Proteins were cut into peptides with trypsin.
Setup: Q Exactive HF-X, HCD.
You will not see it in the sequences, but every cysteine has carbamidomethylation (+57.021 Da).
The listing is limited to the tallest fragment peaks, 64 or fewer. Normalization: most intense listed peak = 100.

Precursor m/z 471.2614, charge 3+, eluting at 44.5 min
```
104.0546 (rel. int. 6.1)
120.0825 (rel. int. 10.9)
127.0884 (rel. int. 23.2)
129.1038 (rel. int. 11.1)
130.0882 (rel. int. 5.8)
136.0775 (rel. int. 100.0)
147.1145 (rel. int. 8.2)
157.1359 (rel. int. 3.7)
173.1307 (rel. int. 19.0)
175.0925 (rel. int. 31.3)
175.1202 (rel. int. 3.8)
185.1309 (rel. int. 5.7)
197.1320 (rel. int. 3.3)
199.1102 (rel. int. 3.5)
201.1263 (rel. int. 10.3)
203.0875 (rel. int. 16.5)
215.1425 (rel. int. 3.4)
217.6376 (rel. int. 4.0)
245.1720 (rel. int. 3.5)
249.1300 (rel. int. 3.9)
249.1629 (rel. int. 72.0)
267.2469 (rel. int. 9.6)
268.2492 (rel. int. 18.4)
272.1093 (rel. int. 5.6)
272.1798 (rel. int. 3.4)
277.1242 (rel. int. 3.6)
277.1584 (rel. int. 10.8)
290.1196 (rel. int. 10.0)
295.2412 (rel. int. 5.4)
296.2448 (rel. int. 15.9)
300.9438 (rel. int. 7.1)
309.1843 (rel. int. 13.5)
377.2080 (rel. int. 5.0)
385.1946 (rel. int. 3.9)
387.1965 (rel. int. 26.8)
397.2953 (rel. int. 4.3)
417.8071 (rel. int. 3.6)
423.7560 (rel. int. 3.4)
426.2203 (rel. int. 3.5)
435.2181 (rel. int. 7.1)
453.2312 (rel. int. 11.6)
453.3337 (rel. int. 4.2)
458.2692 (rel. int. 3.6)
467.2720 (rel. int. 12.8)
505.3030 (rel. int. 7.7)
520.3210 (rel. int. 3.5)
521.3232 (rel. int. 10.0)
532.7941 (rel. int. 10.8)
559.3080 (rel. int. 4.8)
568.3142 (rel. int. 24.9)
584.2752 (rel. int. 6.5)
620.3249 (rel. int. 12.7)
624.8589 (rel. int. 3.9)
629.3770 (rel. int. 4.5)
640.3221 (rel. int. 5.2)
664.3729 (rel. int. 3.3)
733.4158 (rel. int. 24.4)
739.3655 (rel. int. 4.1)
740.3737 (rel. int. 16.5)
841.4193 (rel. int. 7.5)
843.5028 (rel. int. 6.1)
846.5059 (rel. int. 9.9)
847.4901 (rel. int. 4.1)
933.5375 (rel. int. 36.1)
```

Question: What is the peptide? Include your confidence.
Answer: YIAMSILDKTEK (confidence 0.99)

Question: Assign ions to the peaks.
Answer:
* 147.1145 = y1
* 377.2080 = y3
* 505.3030 = y4
* 733.4158 = y6
* 846.5059 = y7
* 423.7560 = y7++
* 933.5375 = y8
* 467.2720 = y8++
* 532.7941 = y9++
* 568.3142 = y10++
* 624.8589 = y11++
* 277.1584 = b2
* 129.1038 = y1-H2O
* 130.0882 = y1-NH3
* 458.2692 = y8-H2O++
* 559.3080 = y10-H2O++
* 249.1629 = a2
* 157.1359 = IA-CO internal
* 173.1307 = SI-CO internal
* 175.0925 = AM-CO internal
* 185.1309 = IA internal
* 201.1263 = SI internal
* 203.0875 = AM internal
* 272.1093 = AMS-H2O internal
* 290.1196 = AMS internal
* 104.0546 = imm. M
* 136.0775 = imm. Y

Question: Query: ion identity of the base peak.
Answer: m/z: 136.0775 | Ion: imm. Y | Description: the immonium ion of tyrosine

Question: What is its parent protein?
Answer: 16S rRNA (cytosine(967)-C(5))-methyltransferase (rsmB, A0AAW8R7F2, Carnobacterium divergens), residues 18 to 29 (shared; other genes: 1).

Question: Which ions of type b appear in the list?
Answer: b2.

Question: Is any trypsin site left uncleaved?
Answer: The missed-cleavage count is 1, with no cut after K9.